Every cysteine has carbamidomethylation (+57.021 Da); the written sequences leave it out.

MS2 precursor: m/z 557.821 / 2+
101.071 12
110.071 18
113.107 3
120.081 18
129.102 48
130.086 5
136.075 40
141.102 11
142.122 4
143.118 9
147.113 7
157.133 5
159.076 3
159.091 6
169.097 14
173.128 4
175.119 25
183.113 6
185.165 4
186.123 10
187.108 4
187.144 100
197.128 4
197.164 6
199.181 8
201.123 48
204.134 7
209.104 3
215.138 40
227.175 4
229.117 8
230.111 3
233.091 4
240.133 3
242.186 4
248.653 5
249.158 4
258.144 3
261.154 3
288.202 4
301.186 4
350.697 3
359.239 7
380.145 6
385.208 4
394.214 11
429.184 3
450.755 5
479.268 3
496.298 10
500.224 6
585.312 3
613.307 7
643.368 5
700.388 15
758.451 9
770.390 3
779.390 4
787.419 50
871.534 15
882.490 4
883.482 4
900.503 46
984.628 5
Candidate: TLLSGFHALR (99%)
Molecular formula: C51H83N15O13; Intensity explained: 62%; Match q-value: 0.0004; Precursor neutral mass: 1113.627 Da; Residues the ladder does not order: T1-L2
Ion assignments: {"110.07": "imm H", "120.08": "imm F", "173.13": "LS-CO internal", "175.12": "y1", "183.11": "LS-H2O internal", "187.14": "a2", "197.13": "b2-H2O", "199.18": "LL-CO internal", "201.12": "LS internal", "209.10": "HA internal", "215.14": "b2", "227.18": "LL internal", "240.13": "LSG-H2O internal", "258.14": "LSG internal", "288.20": "y2", "350.70": "y6²⁺", "359.24": "y3", "385.21": "y7-H2O²⁺", "394.21": "y7²⁺", "429.18": "SGFH internal", "450.76": "y8²⁺", "479.27": "y4-NH3", "496.30": "y4", "643.37": "y5", "700.39": "y6", "770.39": "y7-NH3", "787.42": "y7", "882.49": "y8-H2O", "883.48": "y8-NH3", "900.50": "y8"}

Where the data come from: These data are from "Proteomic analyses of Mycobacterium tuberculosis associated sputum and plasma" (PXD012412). Species listed for the study: Mycobacterium tuberculosis and Homo sapiens. The sample: extract: FASP tryptic digest. Proteins were digested with trypsin. Fragmentation by HCD; spectra measured on Q Exactive.